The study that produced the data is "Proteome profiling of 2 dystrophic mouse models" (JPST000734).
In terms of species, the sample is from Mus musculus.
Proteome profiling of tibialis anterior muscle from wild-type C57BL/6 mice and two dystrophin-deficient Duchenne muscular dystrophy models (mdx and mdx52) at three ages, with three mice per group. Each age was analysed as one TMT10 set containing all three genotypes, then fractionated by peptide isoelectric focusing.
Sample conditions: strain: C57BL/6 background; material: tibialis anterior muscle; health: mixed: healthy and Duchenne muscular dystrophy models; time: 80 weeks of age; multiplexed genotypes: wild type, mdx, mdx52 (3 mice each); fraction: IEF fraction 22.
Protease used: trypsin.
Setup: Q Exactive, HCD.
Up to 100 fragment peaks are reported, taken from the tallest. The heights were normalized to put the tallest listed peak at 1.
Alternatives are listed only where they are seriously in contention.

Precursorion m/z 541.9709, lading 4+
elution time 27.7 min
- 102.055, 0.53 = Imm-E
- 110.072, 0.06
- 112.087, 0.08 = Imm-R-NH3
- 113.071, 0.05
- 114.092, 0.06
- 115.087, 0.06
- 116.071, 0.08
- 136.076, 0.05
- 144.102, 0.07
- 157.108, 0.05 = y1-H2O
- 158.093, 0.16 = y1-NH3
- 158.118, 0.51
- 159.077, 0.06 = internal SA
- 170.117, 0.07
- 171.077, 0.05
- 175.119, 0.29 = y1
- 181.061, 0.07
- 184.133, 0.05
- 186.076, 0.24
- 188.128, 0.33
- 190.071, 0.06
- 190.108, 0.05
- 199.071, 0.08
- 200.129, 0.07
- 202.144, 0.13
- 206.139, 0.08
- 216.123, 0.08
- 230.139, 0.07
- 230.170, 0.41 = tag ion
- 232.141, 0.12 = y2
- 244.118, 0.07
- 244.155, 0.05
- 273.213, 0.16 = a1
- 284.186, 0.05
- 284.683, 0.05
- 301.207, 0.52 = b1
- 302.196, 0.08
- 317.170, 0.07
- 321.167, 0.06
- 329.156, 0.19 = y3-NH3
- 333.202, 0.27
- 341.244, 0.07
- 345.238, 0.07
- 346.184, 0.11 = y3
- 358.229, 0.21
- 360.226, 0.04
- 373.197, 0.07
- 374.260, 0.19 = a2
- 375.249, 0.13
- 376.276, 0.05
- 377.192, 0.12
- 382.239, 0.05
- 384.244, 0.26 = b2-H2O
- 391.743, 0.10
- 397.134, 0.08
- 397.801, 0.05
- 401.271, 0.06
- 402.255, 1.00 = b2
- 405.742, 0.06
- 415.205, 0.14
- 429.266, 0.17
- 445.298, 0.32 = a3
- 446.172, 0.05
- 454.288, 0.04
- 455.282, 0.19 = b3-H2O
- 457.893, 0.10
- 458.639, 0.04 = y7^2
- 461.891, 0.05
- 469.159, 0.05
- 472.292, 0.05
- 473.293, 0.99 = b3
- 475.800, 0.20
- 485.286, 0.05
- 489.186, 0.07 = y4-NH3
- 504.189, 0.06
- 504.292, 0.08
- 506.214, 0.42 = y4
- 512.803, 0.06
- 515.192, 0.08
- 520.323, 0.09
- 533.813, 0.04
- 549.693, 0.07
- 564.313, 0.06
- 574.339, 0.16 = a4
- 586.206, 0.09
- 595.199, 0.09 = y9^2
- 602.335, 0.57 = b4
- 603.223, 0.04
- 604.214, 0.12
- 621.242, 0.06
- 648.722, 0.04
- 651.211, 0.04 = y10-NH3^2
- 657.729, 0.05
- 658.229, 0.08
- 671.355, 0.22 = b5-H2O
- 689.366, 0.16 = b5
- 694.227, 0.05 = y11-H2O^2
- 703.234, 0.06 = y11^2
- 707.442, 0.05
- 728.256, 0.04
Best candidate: (+229.16)-ATAESASEC(+57.02)LPC(+57.02)DC(+57.02)NGR + a calcium ion in place of two protons (+37.947 Da) (site open) [very likely, 90%]
Species: Mus musculus